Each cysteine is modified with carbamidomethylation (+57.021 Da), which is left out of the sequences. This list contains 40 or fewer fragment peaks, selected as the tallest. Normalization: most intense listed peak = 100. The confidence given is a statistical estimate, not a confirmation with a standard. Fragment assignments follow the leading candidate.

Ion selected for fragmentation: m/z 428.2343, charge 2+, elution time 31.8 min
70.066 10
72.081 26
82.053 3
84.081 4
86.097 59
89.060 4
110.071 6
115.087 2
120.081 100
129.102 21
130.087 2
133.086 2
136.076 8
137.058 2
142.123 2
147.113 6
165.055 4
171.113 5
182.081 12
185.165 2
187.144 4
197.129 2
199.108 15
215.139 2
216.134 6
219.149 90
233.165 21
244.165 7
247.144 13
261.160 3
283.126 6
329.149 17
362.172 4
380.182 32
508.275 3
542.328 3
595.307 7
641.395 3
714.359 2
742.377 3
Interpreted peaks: immonium P (70.066), immonium K-NH3 (84.081), immonium L/I (86.097), immonium F (120.081), immonium Y (136.076), int PT-CO (171.113), y1 (182.081), int PT (199.108), int SK (216.134), a2 (233.165), b2 (261.160), y2 (283.126), y3-H2O (362.172), y3 (380.182), y4 (508.275), y5 (595.307), y6 (742.377)
Peptide call: LFSKPTY, very high, 99%
Formula: C42H62N8O11 | Bond coverage: 6 of 6 | Protein match: Uridylate-specific endoribonuclease (ENDOU, P21128) | Taxon: Homo sapiens | Termini: one end was not made by the enzyme

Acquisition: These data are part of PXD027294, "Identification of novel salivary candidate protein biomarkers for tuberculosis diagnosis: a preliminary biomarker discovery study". Organism of origin: Homo sapiens. Saliva from people presenting with symptoms suggestive of tuberculosis was profiled by label-free shotgun proteomics to find candidate diagnostic protein biomarkers. Eleven confirmed TB cases were age-matched with eleven patients with other respiratory diseases, and pooled TB and non-TB samples were also run. The protease used was trypsin. The fragmentation method was HCD, and the measurements were made on Q Exactive.